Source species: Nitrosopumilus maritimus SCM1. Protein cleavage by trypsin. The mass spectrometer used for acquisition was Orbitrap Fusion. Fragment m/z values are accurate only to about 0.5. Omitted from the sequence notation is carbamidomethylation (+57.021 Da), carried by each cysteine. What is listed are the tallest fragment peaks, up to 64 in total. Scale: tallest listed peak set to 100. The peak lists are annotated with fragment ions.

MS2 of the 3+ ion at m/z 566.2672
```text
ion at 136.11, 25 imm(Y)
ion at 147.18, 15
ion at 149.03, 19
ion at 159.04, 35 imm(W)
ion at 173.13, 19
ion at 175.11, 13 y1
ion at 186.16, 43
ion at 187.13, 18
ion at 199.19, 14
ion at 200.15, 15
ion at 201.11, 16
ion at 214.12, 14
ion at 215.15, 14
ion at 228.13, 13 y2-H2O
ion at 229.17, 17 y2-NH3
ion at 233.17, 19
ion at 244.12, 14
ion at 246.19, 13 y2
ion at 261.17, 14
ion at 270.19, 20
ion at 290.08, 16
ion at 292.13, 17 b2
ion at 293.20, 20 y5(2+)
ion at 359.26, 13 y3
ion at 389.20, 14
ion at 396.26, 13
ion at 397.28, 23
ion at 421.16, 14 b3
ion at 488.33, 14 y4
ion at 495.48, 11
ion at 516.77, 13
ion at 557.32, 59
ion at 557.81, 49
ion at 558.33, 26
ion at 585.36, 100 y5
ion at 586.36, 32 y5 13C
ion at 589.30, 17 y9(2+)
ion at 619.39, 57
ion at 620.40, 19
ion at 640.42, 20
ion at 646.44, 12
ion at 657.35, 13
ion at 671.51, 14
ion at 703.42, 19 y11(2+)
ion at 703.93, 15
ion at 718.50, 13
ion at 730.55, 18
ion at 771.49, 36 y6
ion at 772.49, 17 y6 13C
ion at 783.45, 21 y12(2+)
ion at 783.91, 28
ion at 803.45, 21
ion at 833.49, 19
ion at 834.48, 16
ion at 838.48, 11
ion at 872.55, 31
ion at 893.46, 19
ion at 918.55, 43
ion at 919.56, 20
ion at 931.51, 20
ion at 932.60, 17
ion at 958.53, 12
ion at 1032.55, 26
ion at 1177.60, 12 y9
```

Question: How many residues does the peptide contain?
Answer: Residue count: 13.

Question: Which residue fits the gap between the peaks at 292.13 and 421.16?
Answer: The peaks are 129.03 apart, matching glutamate (E) with residue mass 129.04.

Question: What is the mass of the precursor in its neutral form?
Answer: Neutral mass: 1695.780 Da; formula: (m/z − 1.00728) × 3.

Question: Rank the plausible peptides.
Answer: MCEVYDKWPELAR (99%)

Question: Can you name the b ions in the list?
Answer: b2 and b3.

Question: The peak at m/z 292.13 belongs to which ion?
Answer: The identity of the m/z 292.13 peak is b2: the first 2 residues (MC), charge 1+.

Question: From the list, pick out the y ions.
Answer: y1, y2, y3, y4, y5, y6, y9, y11 and y12.

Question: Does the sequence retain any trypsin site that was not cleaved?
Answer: 1, on the C-terminal side of K7.